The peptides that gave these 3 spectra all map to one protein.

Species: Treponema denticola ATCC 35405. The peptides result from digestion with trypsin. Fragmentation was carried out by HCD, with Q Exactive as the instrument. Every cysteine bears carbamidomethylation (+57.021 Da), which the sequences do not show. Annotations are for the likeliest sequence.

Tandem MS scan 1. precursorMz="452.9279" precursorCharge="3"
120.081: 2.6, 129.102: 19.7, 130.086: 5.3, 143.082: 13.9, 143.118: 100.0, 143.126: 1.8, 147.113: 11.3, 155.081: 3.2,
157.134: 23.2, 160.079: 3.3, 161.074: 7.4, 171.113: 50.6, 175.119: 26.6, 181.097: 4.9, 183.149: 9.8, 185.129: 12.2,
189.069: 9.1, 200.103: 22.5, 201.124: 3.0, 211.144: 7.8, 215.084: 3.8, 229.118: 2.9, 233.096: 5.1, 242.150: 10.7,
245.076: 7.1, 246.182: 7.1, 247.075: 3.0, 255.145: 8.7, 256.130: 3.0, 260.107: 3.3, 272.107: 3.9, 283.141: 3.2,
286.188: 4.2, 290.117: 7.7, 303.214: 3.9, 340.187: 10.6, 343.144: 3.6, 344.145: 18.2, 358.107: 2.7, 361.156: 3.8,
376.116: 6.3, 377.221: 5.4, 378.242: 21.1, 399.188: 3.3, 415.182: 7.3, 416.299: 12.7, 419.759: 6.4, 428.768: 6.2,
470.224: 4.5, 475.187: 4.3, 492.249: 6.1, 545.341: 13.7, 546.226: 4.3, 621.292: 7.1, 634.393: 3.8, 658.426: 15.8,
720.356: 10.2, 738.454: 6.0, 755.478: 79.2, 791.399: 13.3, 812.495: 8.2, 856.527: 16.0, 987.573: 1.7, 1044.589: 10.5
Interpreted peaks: [(175.119, "y1"), (303.214, "y2"), (416.299, "y3"), (545.341, "y4"), (658.426, "y5"), (755.478, "y6"), (378.242, "y6++"), (856.527, "y7"), (428.768, "y7++"), (987.573, "y8"), (1044.589, "y9"), (171.113, "b2"), (242.150, "b3"), (286.188, "y2-NH3"), (738.454, "y6-NH3"), (419.759, "y7-H2O++"), (143.118, "a2"), (143.082, "internal AA"), (161.074, "internal GM-CO"), (183.149, "internal PL-CO"), (189.069, "internal GM"), (200.103, "internal AAG"), (211.144, "internal PL"), (215.084, "internal MT-H2O"), (233.096, "internal MT"), (260.107, "internal AGM"), (272.107, "internal GMT-H2O"), (290.117, "internal GMT"), (340.187, "internal PLE"), (361.156, "internal AGMT")]
Top candidate: AVAAGMTPLELKR
How sure: confident, 99%
Other candidates: n/a

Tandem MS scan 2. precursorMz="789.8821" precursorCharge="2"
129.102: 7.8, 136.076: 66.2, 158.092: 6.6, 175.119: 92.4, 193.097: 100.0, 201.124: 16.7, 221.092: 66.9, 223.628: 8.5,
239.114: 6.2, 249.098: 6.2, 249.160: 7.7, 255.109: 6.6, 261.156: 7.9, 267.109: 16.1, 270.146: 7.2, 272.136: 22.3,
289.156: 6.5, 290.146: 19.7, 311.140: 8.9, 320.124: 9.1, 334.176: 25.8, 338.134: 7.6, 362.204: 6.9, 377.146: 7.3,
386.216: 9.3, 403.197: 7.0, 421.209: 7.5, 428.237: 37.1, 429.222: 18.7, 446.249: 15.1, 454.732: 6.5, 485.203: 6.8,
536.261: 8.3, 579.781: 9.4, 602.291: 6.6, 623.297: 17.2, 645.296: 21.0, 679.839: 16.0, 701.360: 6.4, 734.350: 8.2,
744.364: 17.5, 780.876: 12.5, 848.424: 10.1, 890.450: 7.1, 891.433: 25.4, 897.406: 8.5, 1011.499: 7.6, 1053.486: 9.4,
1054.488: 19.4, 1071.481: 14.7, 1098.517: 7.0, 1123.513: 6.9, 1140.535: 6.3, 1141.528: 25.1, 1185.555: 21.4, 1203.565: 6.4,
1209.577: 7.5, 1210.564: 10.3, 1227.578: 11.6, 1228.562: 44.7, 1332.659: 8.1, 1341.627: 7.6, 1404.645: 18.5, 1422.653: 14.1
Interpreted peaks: [(175.119, "y1"), (290.146, "y2"), (446.249, "y3"), (454.732, "y7++"), (536.261, "y8++"), (579.781, "y9++"), (623.297, "y10++"), (679.839, "y11++"), (221.092, "b2"), (334.176, "b3"), (421.209, "b4"), (1404.645, "b12"), (158.092, "y1-NH3"), (272.136, "y2-H2O"), (428.237, "y3-H2O"), (429.222, "y3-NH3"), (645.296, "y5-NH3"), (744.364, "y6-NH3"), (890.450, "y7-H2O"), (891.433, "y7-NH3"), (1054.488, "y8-NH3"), (1140.535, "y9-H2O"), (1141.528, "y9-NH3"), (1227.578, "y10-H2O"), (1228.562, "y10-NH3"), (403.197, "b4-H2O"), (193.097, "a2"), (780.876, "parent-H2O++"), (201.124, "internal IS"), (311.140, "internal YF"), (320.124, "internal SSY-H2O"), (338.134, "internal SSY"), (485.203, "internal SSYF"), (136.076, "immonium Y")]
Top candidate: GYISSYFVTDRDR
How sure: confident, 99%
Other candidates: n/a

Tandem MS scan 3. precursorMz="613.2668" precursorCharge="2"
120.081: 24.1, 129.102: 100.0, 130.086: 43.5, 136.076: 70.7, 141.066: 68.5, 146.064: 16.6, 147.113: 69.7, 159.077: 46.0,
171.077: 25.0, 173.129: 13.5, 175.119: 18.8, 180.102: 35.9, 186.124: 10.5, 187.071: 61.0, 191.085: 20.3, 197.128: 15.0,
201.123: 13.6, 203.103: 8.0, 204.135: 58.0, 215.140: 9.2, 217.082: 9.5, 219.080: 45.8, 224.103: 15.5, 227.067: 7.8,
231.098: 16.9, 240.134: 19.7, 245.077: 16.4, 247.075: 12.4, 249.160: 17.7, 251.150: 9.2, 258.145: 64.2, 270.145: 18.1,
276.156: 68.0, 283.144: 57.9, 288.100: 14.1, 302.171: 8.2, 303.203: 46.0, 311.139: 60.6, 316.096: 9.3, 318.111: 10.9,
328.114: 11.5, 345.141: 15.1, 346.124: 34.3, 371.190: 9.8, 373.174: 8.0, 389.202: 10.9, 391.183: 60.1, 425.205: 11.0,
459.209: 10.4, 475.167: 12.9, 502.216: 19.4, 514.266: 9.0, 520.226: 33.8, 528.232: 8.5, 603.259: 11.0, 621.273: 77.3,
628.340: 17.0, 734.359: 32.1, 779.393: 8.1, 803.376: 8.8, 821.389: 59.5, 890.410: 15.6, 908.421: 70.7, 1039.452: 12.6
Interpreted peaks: [(147.113, "y1"), (276.156, "y2"), (391.183, "y3"), (520.226, "y4"), (621.273, "y5"), (311.139, "y5++"), (734.359, "y6"), (821.389, "y7"), (908.421, "y8"), (1039.452, "y9"), (187.071, "b2"), (318.111, "b3"), (129.102, "y1-H2O"), (130.086, "y1-NH3"), (258.145, "y2-H2O"), (373.174, "y3-H2O"), (502.216, "y4-H2O"), (603.259, "y5-H2O"), (803.376, "y7-H2O"), (890.410, "y8-H2O"), (159.077, "a2"), (173.129, "internal SL-CO"), (191.085, "internal MS-CO"), (197.128, "internal LT-H2O"), (201.123, "internal SL"), (203.103, "internal TE-CO"), (215.140, "internal LT"), (217.082, "internal ED-CO"), (219.080, "internal MS"), (227.067, "internal ED-H2O"), (231.098, "internal TE"), (245.077, "internal ED"), (247.075, "internal DM"), (302.171, "internal SLT"), (328.114, "internal TED-H2O"), (346.124, "internal TED"), (389.202, "internal SSLT"), (459.209, "internal LTED"), (475.167, "internal TEDE")]
Top candidate: ADMSSLTEDEK
How sure: confident, 99%
Other candidates: n/a

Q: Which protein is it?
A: Chaperonin GroEL (groEL, Q73NH7).

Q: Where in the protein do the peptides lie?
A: AVAAGMTPLELKR (105-117), GYISSYFVTDRDR (197-209), ADMSSLTEDEK (428-438).

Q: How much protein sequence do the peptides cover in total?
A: 7% coverage, from 37 of 544 residues.